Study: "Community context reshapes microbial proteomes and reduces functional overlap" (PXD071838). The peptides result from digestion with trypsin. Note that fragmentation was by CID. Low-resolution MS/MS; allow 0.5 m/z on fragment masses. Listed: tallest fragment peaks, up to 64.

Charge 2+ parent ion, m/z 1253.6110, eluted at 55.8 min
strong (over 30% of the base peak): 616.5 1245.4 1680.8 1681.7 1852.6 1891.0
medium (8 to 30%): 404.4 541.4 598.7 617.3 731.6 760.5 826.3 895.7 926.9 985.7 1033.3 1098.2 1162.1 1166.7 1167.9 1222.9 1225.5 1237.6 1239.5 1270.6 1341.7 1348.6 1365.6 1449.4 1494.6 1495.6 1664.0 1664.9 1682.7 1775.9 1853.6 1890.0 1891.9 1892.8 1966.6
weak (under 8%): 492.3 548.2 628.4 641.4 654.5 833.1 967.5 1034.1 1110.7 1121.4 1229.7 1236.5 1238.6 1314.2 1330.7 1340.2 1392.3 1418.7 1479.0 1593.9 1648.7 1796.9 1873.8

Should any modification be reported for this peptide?
No.

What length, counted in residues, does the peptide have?
Length: 23 residues.

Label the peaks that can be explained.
{"y3": 404.4, "b5": 541.4, "y5": 616.5, "y5 isotope": 617.3, "b6": 654.5, "y6": 731.6, "b8": 826.3, "b9-H2O": 895.7, "y17++": 926.9, "y19++": 1033.3, "y10": 1166.7, "y11": 1237.6, "y11 isotope": 1238.6, "y12-NH3": 1348.6, "y12": 1365.6, "y13": 1494.6, "y14": 1593.9, "y15": 1680.8, "y15 isotope": 1681.7, "b17": 1775.9, "y17": 1852.6, "y17 isotope": 1853.6, "b18-NH3": 1873.8, "b18": 1891.0, "b18 isotope": 1891.9}

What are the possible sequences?
ALQEVLGDSVEQAGSYQDPDKTR
Posterior probability: 0.99